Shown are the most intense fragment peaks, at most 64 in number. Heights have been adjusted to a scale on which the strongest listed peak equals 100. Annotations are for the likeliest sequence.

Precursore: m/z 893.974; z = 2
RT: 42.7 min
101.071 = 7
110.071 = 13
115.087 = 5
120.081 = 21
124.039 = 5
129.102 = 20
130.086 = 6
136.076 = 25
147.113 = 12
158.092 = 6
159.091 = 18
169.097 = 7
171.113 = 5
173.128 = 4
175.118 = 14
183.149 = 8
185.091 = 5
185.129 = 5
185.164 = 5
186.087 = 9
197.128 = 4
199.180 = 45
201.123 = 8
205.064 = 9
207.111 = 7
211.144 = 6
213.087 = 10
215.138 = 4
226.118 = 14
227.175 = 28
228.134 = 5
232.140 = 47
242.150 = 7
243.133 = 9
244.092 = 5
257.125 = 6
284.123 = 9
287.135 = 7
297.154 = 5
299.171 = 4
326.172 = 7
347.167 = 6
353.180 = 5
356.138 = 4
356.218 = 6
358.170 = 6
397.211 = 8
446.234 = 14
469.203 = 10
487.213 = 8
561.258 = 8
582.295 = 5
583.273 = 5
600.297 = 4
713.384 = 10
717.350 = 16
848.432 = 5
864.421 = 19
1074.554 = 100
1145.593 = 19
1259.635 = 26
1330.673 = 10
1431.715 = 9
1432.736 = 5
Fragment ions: y1 +R at 175.118; y2 +G at 232.140; y3 +D at 347.167; y4 +V at 446.234; y5 +D at 561.258; y7 +GV at 717.350; y8 +F at 864.421; y10 +PI at 1074.554; y11 +A at 1145.593; y12 +N at 1259.635; y13 +A at 1330.673; y14 +T at 1431.715; b2 +LI at 227.175; b3 +E at 356.218; b7 at 713.384; y1-NH3 at 158.092; a2 at 199.180; int AP at 169.097; int PI-CO at 183.149; int AN at 186.087; int PI at 211.144; int IE-CO at 215.138; int IE at 243.133; int ANA at 257.125; int TAN at 287.135; int TANA at 358.170; immonium F at 120.081
Top candidate: LIETANAPIFGVDVDGR
Probability: 99%
Modifications: none | Elemental formula: C79H127N21O26 | Theoretical neutral mass: 1785.9261 Da | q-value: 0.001 | Measured neutral mass: 1785.933 Da | Order not fixed by the main ion series: P8-I9, G11-V12

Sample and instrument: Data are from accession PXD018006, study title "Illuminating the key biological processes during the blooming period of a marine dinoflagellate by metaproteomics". Derived from Prorocentrum donghaiense. The digest was prepared with trypsin. Fragment spectra were generated by HCD and measured on Q Exactive HF.